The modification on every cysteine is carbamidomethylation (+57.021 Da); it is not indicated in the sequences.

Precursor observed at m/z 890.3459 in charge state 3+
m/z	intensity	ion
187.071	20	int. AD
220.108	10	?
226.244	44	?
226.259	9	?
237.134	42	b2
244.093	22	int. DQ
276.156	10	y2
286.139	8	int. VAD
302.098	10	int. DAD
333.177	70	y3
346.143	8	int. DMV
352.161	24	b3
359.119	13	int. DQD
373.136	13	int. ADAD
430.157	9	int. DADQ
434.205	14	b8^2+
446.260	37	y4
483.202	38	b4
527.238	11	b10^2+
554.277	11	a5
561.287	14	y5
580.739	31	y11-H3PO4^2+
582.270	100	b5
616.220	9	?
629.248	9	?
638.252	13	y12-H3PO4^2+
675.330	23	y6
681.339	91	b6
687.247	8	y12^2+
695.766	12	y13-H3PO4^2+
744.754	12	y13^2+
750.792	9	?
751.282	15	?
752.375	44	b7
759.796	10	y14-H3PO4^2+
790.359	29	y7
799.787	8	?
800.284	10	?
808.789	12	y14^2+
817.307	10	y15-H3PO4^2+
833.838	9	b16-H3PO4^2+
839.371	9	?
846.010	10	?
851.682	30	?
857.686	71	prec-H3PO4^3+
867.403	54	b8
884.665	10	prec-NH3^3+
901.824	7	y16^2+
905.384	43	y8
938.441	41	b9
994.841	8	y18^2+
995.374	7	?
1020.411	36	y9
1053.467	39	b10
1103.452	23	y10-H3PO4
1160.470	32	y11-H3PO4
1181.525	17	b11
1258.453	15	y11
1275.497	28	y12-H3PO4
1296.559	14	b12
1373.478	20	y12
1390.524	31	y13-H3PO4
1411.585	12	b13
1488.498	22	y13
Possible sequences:
1. VHDMVVADADQDDGT(ph)DDDNDLGEK (near certain)
Calculated monoisotopic mass: 2668.0120 Da
Precursor error: +1.5 ppm
Bond coverage: 20 of 23
Protein's organism: Arabidopsis thaliana
Residues whose order the peaks leave open: V1-H2, G14-T15, E23-K24

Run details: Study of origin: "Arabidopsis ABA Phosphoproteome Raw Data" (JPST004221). Source organism: Arabidopsis thaliana. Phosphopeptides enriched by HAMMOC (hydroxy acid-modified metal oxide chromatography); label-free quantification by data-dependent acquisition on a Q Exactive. Sample details: strain: Col-0; genotype: wild type; material: root; treatment: abscisic acid (ABA); dose: 50 µM; time: 0 min; extract: phosphopeptide enrichment (HAMMOC). Proteins were digested with trypsin. Mass spectrometer: Q Exactive. Fragmentation method: HCD.